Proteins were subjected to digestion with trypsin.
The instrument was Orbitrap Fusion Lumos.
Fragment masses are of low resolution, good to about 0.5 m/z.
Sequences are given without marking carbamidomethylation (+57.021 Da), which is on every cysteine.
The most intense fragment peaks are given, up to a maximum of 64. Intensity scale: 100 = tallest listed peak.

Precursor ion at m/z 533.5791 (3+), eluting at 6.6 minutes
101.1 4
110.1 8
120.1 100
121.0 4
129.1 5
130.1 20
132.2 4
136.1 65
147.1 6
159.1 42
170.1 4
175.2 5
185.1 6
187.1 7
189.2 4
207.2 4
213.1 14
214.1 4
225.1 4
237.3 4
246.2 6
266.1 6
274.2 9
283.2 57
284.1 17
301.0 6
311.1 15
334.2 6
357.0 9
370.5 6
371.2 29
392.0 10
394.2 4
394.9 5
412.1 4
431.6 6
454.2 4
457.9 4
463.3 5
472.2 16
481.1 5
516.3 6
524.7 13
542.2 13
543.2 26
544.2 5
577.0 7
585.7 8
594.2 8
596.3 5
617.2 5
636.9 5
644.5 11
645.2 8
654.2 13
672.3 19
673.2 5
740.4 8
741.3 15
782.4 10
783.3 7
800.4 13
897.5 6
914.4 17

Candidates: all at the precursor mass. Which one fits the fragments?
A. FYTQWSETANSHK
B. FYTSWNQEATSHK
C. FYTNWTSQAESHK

B = FYTSWNQEATSHK.

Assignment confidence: near certain, 99%
Peak labels: 120.1 Imm-F; 136.1 Imm-Y; 283.2 a2; 159.1 Imm-W; 371.2 y3; 543.2 y5; 130.1 y1-NH3; 672.3 y6; 914.4 y8; 284.1 y2; 472.2 y4; 311.1 b2; 654.2 y6-H2O; 800.4 y7; 542.2 y9-NH3^2 or y9-H2O^2; 782.4 y7-H2O or b6-NH3; 585.7 y10-NH3^2 or y10-H2O^2; 110.1 Imm-H; 594.2 y10^2; 266.1 y2-H2O; 147.1 y1; 129.1 y1-H2O; 544.2 y5 13C; 673.2 y6 13C; 412.1 b3; 394.2 b3-H2O; 457.9 y8^2